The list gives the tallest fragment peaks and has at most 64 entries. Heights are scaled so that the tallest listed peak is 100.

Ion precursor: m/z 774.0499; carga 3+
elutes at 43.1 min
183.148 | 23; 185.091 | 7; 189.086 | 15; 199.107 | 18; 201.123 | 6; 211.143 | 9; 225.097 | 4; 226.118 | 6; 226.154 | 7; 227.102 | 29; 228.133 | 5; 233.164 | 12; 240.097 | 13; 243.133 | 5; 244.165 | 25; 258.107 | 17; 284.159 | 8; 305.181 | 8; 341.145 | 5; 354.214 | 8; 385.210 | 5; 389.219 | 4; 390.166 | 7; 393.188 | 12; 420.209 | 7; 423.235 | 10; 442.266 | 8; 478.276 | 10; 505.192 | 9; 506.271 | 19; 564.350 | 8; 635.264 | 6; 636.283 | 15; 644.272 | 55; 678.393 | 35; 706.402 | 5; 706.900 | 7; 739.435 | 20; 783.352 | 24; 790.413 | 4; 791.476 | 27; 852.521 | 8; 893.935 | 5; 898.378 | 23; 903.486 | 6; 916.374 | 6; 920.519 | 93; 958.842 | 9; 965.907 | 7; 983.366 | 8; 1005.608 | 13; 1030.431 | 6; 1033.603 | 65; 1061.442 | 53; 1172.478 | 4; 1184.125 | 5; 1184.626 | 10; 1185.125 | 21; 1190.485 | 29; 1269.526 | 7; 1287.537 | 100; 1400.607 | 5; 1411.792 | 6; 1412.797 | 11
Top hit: KGPAPLNLEIPEYDFSEDGTK
ID confidence: firm, 99%
Mods: none
Chemical formula: C104H158N24O36
Monoisotopic mass: 2319.1271 Da
Matched intensity: 68%
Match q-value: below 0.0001
Protein: Cytochrome b-c1 complex subunit Rieske, mitochondrial (CTHT_0036520, G0S7E0)
Protein positions: 211-231
Organism: Chaetomium thermophilum
Neutral mass: 2319.128 Da
Order not fixed by the main ion series: K1-A4, P5-L6, S16-E17, G19-K21
Identified fragments: 305.181 y(3), 420.209 y(4), 636.283 y(6), 783.352 y(7), 898.378 y(8), 1061.442 y(9), 1190.485 y(10), 1287.537 y(11), 644.272 y(11)++, 354.214 b(4), 564.350 b(6), 678.393 b(7), 791.476 b(8), 920.519 b(9), 1033.603 b(10), 1172.478 y(10)-H2O, 1269.526 y(11)-H2O, 635.264 y(11)-H2O++, 903.486 b(9)-NH3, 1005.608 a(10), 183.148 int. PL-CO, 199.107 int. PE-CO, 211.143 int. PL, 226.118 int. GPA, 227.102 int. PE, 228.133 int. LN, 243.133 int. LE, 390.166 int. PEY, 505.192 int. PEYD

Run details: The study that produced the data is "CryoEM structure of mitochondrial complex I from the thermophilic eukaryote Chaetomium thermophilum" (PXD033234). The sample material stems from Thermochaetoides thermophila. Sample details: material: purified mitochondrial complex I. Protease for the digest: trypsin. Mass spectrometer: Orbitrap Fusion Lumos. Fragmentation method: HCD.